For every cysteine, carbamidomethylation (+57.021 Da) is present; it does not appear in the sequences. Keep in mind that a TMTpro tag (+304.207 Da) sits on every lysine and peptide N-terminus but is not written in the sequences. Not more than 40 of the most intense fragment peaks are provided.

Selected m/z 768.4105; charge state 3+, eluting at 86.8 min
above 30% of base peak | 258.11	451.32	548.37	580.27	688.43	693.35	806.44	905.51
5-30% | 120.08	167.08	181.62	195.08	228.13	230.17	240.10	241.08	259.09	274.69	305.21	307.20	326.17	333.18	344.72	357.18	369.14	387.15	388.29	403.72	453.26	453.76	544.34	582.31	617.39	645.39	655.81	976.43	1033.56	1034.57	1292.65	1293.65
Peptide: CDILVQEELLAS[+79.9663]PK
Estimated confidence: 0.99
Modifications: phosphorylation on S12
Elemental formula: C86[13C]14H170N19[15N]4O33PS
Monoisotopic mass: 2302.2141 Da
Precursor error: -1.9 ppm
Cleavages seen: 7 of 13
Source protein: Chromosome alignment-maintaining phosphoprotein 1 (CHAMP1, Q96JM3)
Annotated peaks:
- int(VQ), 228.13
- int(QE-18), 240.10
- int(EE-18), 241.08
- int(QE), 258.11
- int(EE), 259.09
- y(2)^2+, 274.69
- cleaved tag, 305.21
- y(4)-98^2+, 344.72
- int(VQE), 357.18
- int(QEE-18), 369.14
- int(QEE), 387.15
- y(1), 451.32
- y(2), 548.37
- b(2), 580.27
- y(3)-98, 617.39
- y(4)-98, 688.43
- b(3), 693.35
- b(4), 806.44
- b(5), 905.51
- b(6), 1033.56
- b(6) isotope, 1034.57

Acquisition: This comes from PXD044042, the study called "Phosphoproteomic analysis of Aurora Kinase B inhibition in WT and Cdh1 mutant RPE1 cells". Organism(s): Homo sapiens. Sample details: strain: RPE1; material: cells; tmt mix: wild type and Cdh1 mutant, barasertib and untreated. Peptides were produced with trypsin as the protease. Fragmentation: HCD; instrument: Orbitrap Eclipse.